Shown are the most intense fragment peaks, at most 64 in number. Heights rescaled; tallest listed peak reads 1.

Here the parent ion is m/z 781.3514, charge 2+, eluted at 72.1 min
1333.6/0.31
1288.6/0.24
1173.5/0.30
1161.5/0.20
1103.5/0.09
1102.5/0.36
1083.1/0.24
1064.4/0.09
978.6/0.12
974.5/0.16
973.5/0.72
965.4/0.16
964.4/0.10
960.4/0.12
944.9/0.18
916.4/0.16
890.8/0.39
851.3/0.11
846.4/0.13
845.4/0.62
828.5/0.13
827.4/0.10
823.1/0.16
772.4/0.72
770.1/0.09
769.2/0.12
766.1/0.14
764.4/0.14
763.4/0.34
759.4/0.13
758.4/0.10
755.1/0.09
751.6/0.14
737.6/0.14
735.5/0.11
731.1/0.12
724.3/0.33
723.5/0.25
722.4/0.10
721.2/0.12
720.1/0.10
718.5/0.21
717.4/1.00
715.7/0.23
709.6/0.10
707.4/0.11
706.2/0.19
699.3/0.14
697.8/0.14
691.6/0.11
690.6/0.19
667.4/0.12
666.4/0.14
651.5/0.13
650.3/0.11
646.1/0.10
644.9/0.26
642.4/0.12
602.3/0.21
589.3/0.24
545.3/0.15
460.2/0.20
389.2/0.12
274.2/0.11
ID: C[+57.0215]LWEGAQN[+0.9840]GRC[+57.0215]PL (fair, 80%) or C[+57.0215]LWEGAQ[+0.9840]NGRC[+57.0215]PL (speculative, 15%)
Too few site-determining ions to place the modification firmly.
From protein: Polymeric immunoglobulin receptor (PIGR, P01833); Residues: 385-397; Organism: Homo sapiens; Measured neutral mass: 1560.688 Da
Identified fragments for the first candidate:
- y6, 717.4
- prec-H2O 2+, 772.4
- y9, 973.5
- y7, 845.4
- y10, 1102.5
- b11, 1333.6
- b10, 1173.5
- y11 2+, 644.9
- y11, 1288.6
- b4, 589.3
- y6 isotope, 718.5
- y5, 602.3
- b3, 460.2
- y8, 916.4
- y9 isotope, 974.5
- y4, 545.3
- b6-H2O, 699.3
- b7-NH3 or y7-NH3, 828.5
- y7 isotope, 846.4
- y3, 389.2
- b8, 960.4
- b2, 274.2
- b7-H2O, 827.4
- y10 isotope, 1103.5

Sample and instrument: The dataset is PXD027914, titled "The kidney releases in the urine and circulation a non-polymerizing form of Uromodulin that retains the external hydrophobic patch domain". The origin of the sample is Homo sapiens. Sample conditions: method: Orbitrap Fusion Lumos, chymotrypsin digest, CID. The digest was prepared with chymotrypsin. The fragments were produced by CID. MS2 resolution: low (0.5 m/z tolerance).